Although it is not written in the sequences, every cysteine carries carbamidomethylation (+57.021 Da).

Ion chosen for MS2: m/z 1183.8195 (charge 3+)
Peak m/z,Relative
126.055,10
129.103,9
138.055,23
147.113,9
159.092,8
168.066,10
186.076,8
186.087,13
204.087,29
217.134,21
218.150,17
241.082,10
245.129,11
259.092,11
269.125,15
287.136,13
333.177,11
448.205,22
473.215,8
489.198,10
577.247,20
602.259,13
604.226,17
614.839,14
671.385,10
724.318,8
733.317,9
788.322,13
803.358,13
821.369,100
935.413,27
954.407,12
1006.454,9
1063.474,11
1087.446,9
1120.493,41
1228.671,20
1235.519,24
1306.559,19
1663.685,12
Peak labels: 147.113 [y1]; 218.150 [y2]; 333.177 [y3]; 448.205 [y4]; 577.247 [y5]; 724.318 [y6]; 821.369 [y7]; 935.413 [y8]; 1006.454 [y9]; 1063.474 [y10]; 1120.493 [y11]; 1235.519 [y12]; 1306.559 [y13]; 1663.685 [y17]; 954.407 [y19^2]; 186.087 [b2]; 287.136 [b3]; 129.103 [y1-H2O]; 803.358 [y7-H2O]; 269.125 [b3-H2O]; 733.317 [b7-H2O]; 217.134 [PF-CO internal]; 245.129 [PF internal]; 473.215 [PFGGN internal]; 489.198 [PFED internal]; 602.259 [PFGGNE internal]; 604.226 [PFEDD internal]; 159.092 [W immonium]
Peptide: GQTYATEWSDDESGNPFGGNEAN(deam)GGANPFEDDAK isolated at M+1
Chance of being right: 80%
Also possible: GQTYATEWSDDESGN(deam)PFGGNEAN(deam)GGANPFEDDAK (5%)
Protein: Protein kinase C and casein kinase substrate in neurons protein 1 (Pacsin1, Q61644)
Location: 350-383
Species: Mus musculus

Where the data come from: Sample conditions: organism: Mus musculus; material: brain; treatment: untreated; extract: MAX glycopeptide enrichment. Enzymatic digestion was performed using trypsin. Run on Orbitrap Fusion Lumos, fragmented with HCD.